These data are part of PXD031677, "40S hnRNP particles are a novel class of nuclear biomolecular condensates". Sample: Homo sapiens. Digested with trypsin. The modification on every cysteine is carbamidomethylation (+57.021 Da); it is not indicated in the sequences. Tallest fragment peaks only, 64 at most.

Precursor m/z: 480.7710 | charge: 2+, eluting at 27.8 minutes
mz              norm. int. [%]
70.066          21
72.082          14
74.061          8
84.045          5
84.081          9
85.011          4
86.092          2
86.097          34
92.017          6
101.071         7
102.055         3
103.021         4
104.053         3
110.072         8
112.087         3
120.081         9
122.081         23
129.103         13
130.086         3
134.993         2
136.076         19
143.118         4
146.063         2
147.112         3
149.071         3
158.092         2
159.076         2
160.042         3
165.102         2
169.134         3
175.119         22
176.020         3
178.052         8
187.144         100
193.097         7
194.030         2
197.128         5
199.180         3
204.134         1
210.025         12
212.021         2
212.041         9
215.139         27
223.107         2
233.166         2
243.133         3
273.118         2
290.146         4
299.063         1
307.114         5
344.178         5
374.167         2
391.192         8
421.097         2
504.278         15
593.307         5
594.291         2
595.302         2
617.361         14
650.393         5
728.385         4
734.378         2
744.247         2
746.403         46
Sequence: TIEIITDR (prob. 99%)
Matched intensity: 55% | Bonds covered: 6 of 7 | Protein match: Heterogeneous nuclear ribonucleoproteins A2/B1 (HNRNPA2B1, P22626) | Species: Homo sapiens
Annotation:
m/z 175.119: y1+
m/z 290.146: y2+
m/z 391.192: y3+
m/z 504.278: y4+
m/z 617.361: y5+
m/z 746.403: y6+
m/z 215.139: b2+
m/z 344.178: b3+
m/z 158.092: y1-NH3+
m/z 273.118: y2-NH3+
m/z 374.167: y3-NH3+
m/z 197.128: b2-H2O+
m/z 74.061: a1+
m/z 187.144: a2+
m/z 243.133: int(IE)
m/z 84.045: imm E-H2O
m/z 86.097: imm L/I
m/z 102.055: imm E
m/z 112.087: imm R-NH3